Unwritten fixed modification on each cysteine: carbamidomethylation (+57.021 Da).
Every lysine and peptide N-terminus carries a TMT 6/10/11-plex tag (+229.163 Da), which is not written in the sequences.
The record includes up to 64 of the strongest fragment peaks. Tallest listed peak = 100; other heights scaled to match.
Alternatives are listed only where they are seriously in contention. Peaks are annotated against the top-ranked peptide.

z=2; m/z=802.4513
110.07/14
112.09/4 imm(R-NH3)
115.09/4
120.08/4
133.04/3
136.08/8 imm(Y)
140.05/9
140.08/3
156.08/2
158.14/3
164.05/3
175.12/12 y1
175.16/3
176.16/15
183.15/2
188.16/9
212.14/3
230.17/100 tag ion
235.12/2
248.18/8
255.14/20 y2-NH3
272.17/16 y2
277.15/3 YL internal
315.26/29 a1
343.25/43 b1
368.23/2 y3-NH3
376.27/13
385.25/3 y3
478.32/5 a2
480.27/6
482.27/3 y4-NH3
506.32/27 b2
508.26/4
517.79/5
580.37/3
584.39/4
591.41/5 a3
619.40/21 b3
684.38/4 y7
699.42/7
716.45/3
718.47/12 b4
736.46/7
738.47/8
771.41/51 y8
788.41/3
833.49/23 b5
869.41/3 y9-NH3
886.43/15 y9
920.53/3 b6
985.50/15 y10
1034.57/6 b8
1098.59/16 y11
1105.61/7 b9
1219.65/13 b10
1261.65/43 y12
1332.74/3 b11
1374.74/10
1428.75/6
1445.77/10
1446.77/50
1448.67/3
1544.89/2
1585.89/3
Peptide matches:
1) IYLVDSGGANLPR	99%
Molecular formula: C69[13C]4H119N18[15N]O21; Calculated mass: 1602.8932 Da; Mass error: -3.2 ppm; Share of listed intensity explained: 69%; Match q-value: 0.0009; Protein match: methylcrotonoyl-CoA carboxylase (NEMVEDRAFT_v1g204823, A7S0B5); Measured neutral mass: 1602.888 Da; Specificity: one end was not made by the enzyme

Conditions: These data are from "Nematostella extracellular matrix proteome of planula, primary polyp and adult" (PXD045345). Sampled organism(s): Nematostella vectensis. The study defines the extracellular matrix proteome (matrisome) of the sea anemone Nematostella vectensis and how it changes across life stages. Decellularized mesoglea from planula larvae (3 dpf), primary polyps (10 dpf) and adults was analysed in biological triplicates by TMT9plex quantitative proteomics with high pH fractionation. enzyme=trypsin. The mass spectrometer used for acquisition was Q Exactive.